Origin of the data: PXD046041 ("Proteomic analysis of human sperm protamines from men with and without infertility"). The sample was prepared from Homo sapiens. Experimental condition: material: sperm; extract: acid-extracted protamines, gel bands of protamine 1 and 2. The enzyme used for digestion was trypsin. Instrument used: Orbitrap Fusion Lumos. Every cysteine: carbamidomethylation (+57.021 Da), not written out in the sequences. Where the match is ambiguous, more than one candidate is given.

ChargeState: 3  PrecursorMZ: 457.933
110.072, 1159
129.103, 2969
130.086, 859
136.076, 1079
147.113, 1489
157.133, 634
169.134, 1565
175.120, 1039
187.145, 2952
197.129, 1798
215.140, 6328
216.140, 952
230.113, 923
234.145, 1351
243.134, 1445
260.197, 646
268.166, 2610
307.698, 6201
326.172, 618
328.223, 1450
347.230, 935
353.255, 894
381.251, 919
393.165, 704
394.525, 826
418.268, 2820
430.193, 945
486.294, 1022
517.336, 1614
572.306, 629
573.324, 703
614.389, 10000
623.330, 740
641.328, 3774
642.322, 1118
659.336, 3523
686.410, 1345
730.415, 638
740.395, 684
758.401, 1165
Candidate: KTPSTGSVPVALSK
Confidence: 99%
PTMs: none
Monoisotopic mass: 1370.7769 Da
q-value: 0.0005
Protein match: Transmembrane protein 190 (TMEM190, Q8WZ59)
Protein positions: 137-150
Residues whose order the peaks leave open: K1-G6
Assignments:
614.39	y6
307.70	y6 2+
641.33	b7-H2O
659.34	b7
129.10	y1-H2O
418.27	y4
268.17	internal-PVA
197.13	internal-VP
517.34	y5
169.13	internal-VP-CO
147.11	y1
234.15	y2
758.40	b8
430.19	internal-PSTGS
347.23	y3
381.25	internal-PVAL
130.09	y1-NH3
740.40	b8-H2O
730.42	a8
572.31	b6